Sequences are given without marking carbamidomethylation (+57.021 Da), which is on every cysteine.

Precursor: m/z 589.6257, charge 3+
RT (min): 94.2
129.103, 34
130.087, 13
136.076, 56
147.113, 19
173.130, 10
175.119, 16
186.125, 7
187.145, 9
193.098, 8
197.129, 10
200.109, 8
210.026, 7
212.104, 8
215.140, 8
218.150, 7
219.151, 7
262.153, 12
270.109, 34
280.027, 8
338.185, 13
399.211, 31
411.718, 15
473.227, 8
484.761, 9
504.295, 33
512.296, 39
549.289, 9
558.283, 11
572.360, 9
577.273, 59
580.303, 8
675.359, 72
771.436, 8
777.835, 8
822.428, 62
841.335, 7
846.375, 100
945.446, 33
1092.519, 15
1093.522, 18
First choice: GREAYPGDVFYLHSR
Estimated probability: 0.99
Not ruled out: n/a
Modified residues: none | Elemental formula: C80H115N23O23 | Calculated mass: 1765.8536 Da | Precursor mass error: +0.9 ppm | Explained intensity: 70% | Backbone bonds with an ion: 8 of 14 | Observed mass: 1765.855 Da | Peptide ends: one end was not made by the enzyme | Order taken from the database: G1-Y5, P6-D8
Interpreted peaks:
136.076,immonium Y
175.119,y1
200.109,y3++
262.153,y2
270.109,int(PGD)
338.185,y5++
399.211,y3
411.718,y6++
473.227,b9++
512.296,y4
577.273,b5
675.359,y5
822.428,y6
846.375,b8
945.446,b9
1092.519,b10
1093.522,b10 isotope

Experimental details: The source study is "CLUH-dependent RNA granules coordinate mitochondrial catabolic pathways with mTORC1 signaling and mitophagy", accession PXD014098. Derived from Mus musculus. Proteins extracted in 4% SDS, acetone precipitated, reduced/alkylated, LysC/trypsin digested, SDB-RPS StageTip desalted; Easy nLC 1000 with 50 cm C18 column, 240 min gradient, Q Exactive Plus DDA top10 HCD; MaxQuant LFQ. Conditions of this sample: material: primary hepatocytes; genotype: liver-specific Cluh knockout. Enzyme used for proteolysis: trypsin. The data were collected using HCD fragmentation.